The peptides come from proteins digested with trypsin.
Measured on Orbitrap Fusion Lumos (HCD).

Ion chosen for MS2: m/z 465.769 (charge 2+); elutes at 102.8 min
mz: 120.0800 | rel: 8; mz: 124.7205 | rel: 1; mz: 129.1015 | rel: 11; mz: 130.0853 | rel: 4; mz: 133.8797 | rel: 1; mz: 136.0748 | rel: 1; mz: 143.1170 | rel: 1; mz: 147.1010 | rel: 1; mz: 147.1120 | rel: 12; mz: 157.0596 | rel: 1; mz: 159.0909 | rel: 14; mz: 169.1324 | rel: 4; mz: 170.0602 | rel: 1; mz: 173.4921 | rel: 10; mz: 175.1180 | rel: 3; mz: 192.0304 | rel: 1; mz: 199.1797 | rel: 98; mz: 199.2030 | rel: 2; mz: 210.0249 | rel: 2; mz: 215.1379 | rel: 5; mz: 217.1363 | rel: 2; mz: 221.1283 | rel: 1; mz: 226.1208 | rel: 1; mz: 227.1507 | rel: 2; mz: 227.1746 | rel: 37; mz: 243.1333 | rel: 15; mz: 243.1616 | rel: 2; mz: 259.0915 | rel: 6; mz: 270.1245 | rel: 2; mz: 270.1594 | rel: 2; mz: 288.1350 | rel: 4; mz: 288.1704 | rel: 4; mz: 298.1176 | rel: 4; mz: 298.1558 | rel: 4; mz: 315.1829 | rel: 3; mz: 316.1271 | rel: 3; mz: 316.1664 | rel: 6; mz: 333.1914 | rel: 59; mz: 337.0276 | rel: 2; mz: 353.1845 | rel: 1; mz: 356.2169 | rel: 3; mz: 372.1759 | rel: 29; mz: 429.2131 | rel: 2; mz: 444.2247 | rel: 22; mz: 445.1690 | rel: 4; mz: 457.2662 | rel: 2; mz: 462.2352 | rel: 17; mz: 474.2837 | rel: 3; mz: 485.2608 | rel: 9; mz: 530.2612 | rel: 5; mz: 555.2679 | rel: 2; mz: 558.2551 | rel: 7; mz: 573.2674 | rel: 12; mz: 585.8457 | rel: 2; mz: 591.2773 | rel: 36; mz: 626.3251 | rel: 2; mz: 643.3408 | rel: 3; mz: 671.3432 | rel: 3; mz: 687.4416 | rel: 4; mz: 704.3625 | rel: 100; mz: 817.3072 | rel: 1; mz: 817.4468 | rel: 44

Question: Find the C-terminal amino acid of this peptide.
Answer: Lysine (K).

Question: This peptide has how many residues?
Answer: Residues: 7.

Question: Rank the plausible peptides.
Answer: ILIEEWK (99%)

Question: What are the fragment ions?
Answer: 129.10 [y1-H2O]; 130.09 [y1-NH3]; 147.11 [y1]; 159.09 [W immonium]; 199.18 [a2]; 215.14 [int. IE-CO]; 227.17 [b2]; 243.13 [int. IE]; 259.09 [int. EE]; 288.14 [int. EW-CO]; 298.12 [int. EW-H2O]; 315.18 [y2-H2O]; 316.13 [int. EW]; 316.17 [y2-NH3]; 333.19 [y2]; 356.22 [int. LIE]; 372.18 [int. IEE]; 444.22 [y3-H2O]; 445.17 [int. EEW]; 462.24 [y3]; 485.26 [int. LIEE]; 558.26 [int. IEEW]; 573.27 [y4-H2O]; 591.28 [y4]; 704.36 [y5]; 817.45 [y6]

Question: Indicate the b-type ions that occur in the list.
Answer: b2.